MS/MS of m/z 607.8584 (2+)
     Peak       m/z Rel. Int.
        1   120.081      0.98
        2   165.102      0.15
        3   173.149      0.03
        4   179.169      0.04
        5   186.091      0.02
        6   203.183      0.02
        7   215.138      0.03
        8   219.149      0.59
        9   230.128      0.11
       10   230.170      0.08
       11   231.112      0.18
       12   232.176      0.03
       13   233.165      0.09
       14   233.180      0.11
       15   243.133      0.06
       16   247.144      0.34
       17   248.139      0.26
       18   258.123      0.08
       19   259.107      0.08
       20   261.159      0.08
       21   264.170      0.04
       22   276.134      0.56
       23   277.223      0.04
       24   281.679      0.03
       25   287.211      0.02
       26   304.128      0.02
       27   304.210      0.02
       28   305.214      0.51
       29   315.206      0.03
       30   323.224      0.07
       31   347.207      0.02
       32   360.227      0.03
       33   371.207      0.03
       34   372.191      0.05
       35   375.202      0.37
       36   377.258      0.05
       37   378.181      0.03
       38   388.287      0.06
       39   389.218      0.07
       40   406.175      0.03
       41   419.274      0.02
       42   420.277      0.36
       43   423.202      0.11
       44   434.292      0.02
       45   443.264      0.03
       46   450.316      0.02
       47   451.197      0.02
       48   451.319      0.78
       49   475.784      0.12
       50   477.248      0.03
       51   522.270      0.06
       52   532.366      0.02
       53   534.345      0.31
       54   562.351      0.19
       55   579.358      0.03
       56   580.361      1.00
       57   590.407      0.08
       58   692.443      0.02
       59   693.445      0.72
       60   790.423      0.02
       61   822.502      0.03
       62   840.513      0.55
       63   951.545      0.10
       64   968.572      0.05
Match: VFQFLEK[TMTpro] (confidence 98%)
Molecular formula: C53[13C]7H92N10[15N]2O14
Error: -0.7 ppm
Matched intensity: 76%
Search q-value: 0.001
Order not shown by the fragments: V1-F2
Peak identities:
imm. F: 120.081
internal LE-CO: 215.138
a(2): 219.149
internal FL-CO: 233.165
internal LE: 243.133
b(2): 247.144
internal FQ-CO: 248.139
internal FL: 261.159
internal FQ: 276.134
tag ion: 305.214
a(3): 347.207
b(3): 375.202
internal QFL: 389.218
internal FQF: 423.202
y(1)-NH3: 434.292
y(1): 451.319
y(5)-H2O++: 475.784
b(4): 522.270
y(2)-H2O: 562.351
y(2): 580.361
y(3): 693.445
y(4)-H2O: 822.502
y(4): 840.513
y(5)-NH3: 951.545
y(5): 968.572

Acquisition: The sample derives from Homo sapiens. The peptides result from digestion with trypsin. Instrument: Orbitrap Exploris 480; fragmentation: HCD.